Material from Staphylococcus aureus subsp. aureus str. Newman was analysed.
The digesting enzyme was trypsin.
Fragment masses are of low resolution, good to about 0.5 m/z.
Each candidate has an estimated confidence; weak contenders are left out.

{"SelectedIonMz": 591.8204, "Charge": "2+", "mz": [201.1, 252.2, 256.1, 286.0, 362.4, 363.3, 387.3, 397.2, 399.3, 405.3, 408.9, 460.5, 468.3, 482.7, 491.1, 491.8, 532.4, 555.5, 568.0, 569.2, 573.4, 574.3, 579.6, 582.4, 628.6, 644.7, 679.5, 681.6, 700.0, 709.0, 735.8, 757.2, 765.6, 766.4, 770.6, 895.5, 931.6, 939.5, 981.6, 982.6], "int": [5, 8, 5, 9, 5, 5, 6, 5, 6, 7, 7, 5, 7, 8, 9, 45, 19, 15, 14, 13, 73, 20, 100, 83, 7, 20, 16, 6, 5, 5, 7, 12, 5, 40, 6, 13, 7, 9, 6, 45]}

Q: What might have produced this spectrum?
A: SLSESFGSK[Label:13C(6)15N(2)]PK[Label:13C(6)15N(2)] - firm

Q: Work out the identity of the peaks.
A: 252.2 (y2), 532.4 (y5), 679.5 (y6), 766.4 (y7), 895.5 (y8), 982.6 (y9), 491.8 (y9^2), 201.1 (b2), 931.6 (b9), 399.3 (b4-H2O), 582.4 (prec-H2O^2)

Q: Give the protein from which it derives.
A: 2-oxoglutarate/malate translocator (NWMN_2592, A0A0H3KFF5), residues 156 to 166.

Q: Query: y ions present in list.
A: y2, y5, y6, y7, y8 and y9.

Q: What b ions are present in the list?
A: b2 and b9.

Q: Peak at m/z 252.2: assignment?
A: The ion y2 gives the peak at m/z 252.2; it corresponds to the last 2 residues (PK), charge 1+.